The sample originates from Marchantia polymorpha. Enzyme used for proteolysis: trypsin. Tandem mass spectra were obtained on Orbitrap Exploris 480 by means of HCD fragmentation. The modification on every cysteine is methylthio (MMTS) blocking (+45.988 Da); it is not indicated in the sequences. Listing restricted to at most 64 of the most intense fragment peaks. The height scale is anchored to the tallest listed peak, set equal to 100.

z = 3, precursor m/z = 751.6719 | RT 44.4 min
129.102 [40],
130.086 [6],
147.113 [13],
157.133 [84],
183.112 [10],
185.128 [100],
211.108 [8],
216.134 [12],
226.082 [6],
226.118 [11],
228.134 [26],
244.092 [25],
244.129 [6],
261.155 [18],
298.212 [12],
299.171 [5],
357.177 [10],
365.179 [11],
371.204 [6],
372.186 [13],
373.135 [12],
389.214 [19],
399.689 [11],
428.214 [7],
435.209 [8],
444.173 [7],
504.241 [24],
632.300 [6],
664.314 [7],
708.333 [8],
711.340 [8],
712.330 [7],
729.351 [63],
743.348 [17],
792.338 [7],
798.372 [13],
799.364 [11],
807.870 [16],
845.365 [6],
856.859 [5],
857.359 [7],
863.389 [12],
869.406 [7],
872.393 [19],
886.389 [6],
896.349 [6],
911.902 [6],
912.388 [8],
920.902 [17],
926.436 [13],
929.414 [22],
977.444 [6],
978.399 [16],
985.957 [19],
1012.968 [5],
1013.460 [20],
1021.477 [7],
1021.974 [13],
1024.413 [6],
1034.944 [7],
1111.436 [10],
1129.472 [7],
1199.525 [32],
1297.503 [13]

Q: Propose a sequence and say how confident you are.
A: LALNEEASKGESGAS(+79.97)PQDQNK, confident, 99%

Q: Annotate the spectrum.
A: 185.128 b2; 157.133 a2; 729.351 y6; 129.102 y1-H2O; 1199.525 y12-H3PO4; 228.134 internal-LN; 244.092 internal-NE; 504.241 y4; 929.414 y18-H3PO4++; 1013.460 y10-H3PO4; 985.957 y19-H3PO4++; 389.214 y3; 872.393 y17-H3PO4++; 261.155 y2; 743.348 y15-H3PO4++; 807.870 y16-H3PO4++; 978.399 y18++; 147.113 y1; 1297.503 y12; 1021.974 y20-H3PO4++ 13C; 372.186 y3-NH3; 926.436 y9-H3PO4; 798.372 y7-H3PO4; 298.212 b3; 216.134 internal-SK; 373.135 internal-NEE; 365.179 y6++; 399.689 y7-H3PO4++; 226.118 internal-PQ; 1111.436 y10; 357.177 internal-LNE; 435.209 y8-H3PO4++; 711.340 y6-H2O; 664.314 y13-H3PO4++; 1034.944 y19++; 428.214 internal-ALNE; 869.406 y8-H3PO4; 1021.477 y20-H3PO4++; 792.338 y15++; 444.173 internal-NEEA; 712.330 y6-NH3; 857.359 y16++ 13C; 1024.413 y9; 226.082 internal-NE-H2O; 632.300 y5; 130.086 y1-NH3; 371.204 y3-H2O; 244.129 y2-NH3; 896.349 y7; 856.859 y16++; 299.171 internal-ALN

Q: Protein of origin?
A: DUF4005 domain-containing protein (AXG93_1062s1190, A0A176W4N4), residues 59 to 79 (other genes whose proteins hold it: 1).

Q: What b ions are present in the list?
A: b2 and b3.

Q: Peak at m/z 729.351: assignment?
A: Peak at m/z 729.351, assigned y6: the last 6 residues (PQDQNK), charge 1+.

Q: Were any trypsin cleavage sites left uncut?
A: The peptide has 1, after K9.